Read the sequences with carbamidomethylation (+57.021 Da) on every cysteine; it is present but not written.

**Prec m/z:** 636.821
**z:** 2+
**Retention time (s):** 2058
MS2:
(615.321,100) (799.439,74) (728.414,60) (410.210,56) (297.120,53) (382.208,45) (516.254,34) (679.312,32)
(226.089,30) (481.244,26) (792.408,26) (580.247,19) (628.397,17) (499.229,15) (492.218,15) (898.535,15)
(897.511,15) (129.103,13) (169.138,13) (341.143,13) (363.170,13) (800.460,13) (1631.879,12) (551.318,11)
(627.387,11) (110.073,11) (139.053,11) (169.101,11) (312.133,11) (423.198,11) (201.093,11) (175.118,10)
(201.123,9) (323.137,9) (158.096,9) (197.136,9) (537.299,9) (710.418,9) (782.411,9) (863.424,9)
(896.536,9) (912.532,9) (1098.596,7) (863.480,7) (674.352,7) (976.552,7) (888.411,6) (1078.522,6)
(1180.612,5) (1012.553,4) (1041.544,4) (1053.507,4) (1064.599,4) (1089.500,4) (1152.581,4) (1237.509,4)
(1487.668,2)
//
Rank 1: [Gln->pyro-Glu]-QNALAIVNSGM[Oxidation]R (confident, 99%)
Modifications: cyclisation to pyroglutamate on the N-terminus and oxidation on M11; Elemental formula: C52H89N17O18S; Intensity explained: 51%; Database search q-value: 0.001; Precursor neutral mass: 1271.627 Da; Order not fixed by the main ion series: Q1-A3, N8-M11
Assignments:
- y1, 175.12
- b3, 297.12
- a4, 382.21
- b4, 410.21
- b5, 481.24
- y5-CH4SO, 516.25
- y5, 580.25
- y6-CH4SO, 615.32
- y6, 679.31
- y7, 792.41
- y8-CH4SO, 799.44
- y8, 863.42
- y9-CH4SO, 912.53

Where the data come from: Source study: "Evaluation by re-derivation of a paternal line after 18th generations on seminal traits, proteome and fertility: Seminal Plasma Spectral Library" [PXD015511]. Source species: Oryctolagus cuniculus. The study asks whether 18 generations of selection for daily weight gain in a paternal rabbit line changed semen traits, the seminal plasma and sperm proteome, and fertility, by comparing two groups re-derived from vitrified embryos. These runs form a spectral library: a pool of seminal plasma from both groups, split into gel slices and run in data-dependent mode to support later SWATH quantification. Sample conditions: strain: paternal line R; material: seminal plasma; extract: 1D SDS-PAGE gel slices, in-gel trypsin digest. The proteins had been digested by trypsin. Analysis was carried out on TripleTOF 5600.